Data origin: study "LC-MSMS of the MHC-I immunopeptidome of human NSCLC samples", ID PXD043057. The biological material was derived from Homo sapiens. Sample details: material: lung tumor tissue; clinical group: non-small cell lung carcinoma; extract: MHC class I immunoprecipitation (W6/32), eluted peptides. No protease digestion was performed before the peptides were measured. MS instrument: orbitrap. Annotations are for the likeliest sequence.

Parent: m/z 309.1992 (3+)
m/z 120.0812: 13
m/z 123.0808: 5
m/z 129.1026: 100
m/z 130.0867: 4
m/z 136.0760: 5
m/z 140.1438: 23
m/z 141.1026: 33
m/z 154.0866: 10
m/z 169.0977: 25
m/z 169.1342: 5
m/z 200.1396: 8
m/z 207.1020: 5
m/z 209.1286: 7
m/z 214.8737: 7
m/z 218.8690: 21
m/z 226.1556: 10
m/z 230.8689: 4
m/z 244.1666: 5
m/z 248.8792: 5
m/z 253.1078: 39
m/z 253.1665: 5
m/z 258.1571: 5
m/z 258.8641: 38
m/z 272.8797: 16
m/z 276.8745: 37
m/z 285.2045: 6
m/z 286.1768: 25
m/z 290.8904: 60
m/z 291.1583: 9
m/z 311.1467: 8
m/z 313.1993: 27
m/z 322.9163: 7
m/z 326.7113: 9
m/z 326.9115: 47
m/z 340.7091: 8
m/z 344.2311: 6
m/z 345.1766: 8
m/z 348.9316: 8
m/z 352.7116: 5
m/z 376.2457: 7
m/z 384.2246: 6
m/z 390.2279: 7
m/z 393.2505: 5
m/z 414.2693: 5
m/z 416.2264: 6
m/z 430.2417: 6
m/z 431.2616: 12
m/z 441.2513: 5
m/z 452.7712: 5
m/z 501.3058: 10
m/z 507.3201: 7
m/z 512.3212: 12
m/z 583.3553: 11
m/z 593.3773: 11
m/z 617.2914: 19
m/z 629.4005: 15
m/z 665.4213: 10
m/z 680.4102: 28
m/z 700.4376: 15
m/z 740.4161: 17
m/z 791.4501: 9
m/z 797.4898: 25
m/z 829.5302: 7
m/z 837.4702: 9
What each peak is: 209.13: b2-NH3, 226.16: b2, 286.18: y3, 414.27: y4, 501.31: y5, 512.32: b5, 629.40: y6, 700.44: y7, 797.49: y8
Sequence: KPAKSKPAV (highly likely, 90%)
Mods: none
Elemental formula: C42H76N12O11
Precursor error: +0.1 ppm
Cleavages seen: 6 of 8
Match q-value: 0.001
Source protein: Disks large-associated protein 4 (DLGAP4, Q9Y2H0)
Residues: 932-940
Taxon: Homo sapiens
Residues the ladder does not order: P7-V9